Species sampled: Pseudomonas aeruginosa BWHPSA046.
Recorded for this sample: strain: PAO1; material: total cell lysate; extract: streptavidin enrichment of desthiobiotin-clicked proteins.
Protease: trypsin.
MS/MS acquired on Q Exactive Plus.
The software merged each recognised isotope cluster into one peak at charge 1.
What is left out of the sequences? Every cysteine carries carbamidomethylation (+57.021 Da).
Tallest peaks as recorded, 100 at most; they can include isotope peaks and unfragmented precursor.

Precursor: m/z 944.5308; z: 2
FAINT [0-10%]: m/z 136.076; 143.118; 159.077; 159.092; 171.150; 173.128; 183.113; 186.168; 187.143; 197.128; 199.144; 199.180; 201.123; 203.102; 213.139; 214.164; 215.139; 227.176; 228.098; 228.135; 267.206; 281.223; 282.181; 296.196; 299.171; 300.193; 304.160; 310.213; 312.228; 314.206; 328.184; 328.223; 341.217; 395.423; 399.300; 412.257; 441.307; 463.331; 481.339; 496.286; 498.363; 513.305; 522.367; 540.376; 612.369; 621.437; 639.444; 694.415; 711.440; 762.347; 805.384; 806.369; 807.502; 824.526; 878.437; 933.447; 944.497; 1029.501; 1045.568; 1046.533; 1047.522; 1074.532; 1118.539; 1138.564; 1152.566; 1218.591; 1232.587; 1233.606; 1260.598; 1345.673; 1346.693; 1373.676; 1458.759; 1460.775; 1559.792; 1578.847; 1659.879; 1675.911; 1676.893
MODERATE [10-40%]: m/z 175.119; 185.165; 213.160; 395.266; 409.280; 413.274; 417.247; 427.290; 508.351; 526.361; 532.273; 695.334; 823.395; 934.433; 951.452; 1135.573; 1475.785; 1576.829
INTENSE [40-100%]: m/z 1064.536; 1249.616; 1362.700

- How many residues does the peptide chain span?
  The peptide has 16 residues.

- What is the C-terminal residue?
  Arginine, symbol R.

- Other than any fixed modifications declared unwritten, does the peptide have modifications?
  The answer is no.

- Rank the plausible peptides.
  1. IVVTLLNALQQYDLER (secure, 99%)

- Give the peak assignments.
  136.076	immonium Y
171.150	int(VV-28)
173.128	int(VT-28)
175.119	y1
183.113	int(VT-18)
185.165	a2
186.168	a2 isotope
187.143	int(TL-28)
197.128	int(TL-18)
199.144	int(VV)
199.180	int(LL-28)
201.123	int(VT)
213.160	b2
214.164	b2 isotope
215.139	int(TL)
227.176	int(LL)
228.135	int(LN)
282.181	int(VVT-18)
296.196	int(VTL-18)
299.171	int(LNA)
300.193	int(VVT)
304.160	y2
310.213	int(TLL-18)
312.228	b3
314.206	int(VTL)
328.223	int(TLL)
341.217	int(LLN)
395.266	b4-18
412.257	int(LLNA)
413.274	b4
417.247	y3
427.290	int(VTLL)
498.363	a5
508.351	b5-18
526.361	b5
532.273	y4
621.437	b6-18
639.444	b6
695.334	y5
805.384	y6-18
806.369	y6-17
807.502	b8-17
823.395	y6
824.526	b8
933.447	y7-18
934.433	y7-17
951.452	y7
1046.533	y8-18
1064.536	y8
1118.539	y9-17
1135.573	y9
1232.587	y10-17
1249.616	y10
1345.673	y11-17
1362.700	y11
1458.759	y12-17
1475.785	y12
1559.792	y13-17
1576.829	y13
1675.911	y14

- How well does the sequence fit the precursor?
  Error +0.3 ppm vs. calculated m/z 944.5306.

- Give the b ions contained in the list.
  b2, b3, b4, b5, b6 and b8.

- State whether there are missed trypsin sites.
  The peptide contains none.

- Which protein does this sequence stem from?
  Acetyl-CoA C-acyltransferase (thlA, A0A072ZN79), residues 360 to 375 (other genes whose proteins hold it: 3).